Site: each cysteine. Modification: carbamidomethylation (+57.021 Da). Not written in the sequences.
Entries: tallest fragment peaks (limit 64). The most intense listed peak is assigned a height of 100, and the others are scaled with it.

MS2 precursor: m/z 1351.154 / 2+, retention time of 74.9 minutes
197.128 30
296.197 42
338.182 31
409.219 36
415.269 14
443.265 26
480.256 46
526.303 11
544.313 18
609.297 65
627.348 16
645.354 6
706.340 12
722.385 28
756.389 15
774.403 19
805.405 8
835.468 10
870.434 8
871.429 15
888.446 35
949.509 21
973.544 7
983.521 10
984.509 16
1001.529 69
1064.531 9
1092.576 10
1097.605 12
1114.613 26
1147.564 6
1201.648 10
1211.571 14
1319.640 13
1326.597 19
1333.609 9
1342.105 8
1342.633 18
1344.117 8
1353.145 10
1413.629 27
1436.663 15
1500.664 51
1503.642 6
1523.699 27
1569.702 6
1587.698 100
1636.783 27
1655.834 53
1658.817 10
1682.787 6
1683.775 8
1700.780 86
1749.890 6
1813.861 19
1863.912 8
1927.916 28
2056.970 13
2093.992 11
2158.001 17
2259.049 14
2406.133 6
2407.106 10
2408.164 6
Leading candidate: PVVFTTENILSSSDM(ox)DNLIEAAYR
Confidence: 99%
Modifications: oxidation on M15; Chemical formula: C117H185N29O42S; Calculated monoisotopic mass: 2700.2953 Da; Cleavages seen: 21 of 23; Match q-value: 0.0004; Source protein: Phycobilisome rod-core linker polypeptide CpcG (cpcG, P73093); Residues: 28-51; Organism: Synechocystis sp.; Precursor neutral mass: 2700.293 Da; Order not fixed by the main ion series: P1-V2, Y23-R24
Labelled peaks: y14 (1587.698), y15 (1700.780), b9 (1001.529), y5 (609.297), y13 (1500.664), y4 (480.256), b3 (296.197), y3 (409.219), b8 (888.446), y2 (338.182), b2 (197.128), y6 (722.385), y17 (1927.916), y12 (1413.629), y14-CH4SO (1523.699), y15-CH4SO (1636.783), b10 (1114.613), b4 (443.265), y8 (949.509), b7 (774.403), y16 (1813.861), y11 (1326.597), precursor-NH3^2+ (1342.633), b5 (544.313), y19 (2158.001), b9-NH3 (984.509), b6-H2O (627.348), b7-H2O (756.389), y13-CH4SO (1436.663), a4 (415.269), y10 (1211.571), y20 (2259.049), y19-CH4SO (2093.992), b5-H2O (526.303), b11 (1201.648), y7 (835.468), b9-H2O (983.521), y9 (1064.531), b8-H2O (870.434), y17-CH4SO (1863.912), b6 (645.354)

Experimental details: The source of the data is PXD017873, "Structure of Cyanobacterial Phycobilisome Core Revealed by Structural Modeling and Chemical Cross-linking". The sample originates from Synechocystis sp. PCC 6803 substr. GT-S. The sample: treatment: BS3 chemical cross-linking. Digested with trypsin. The mass spectrometer was Q Exactive HF.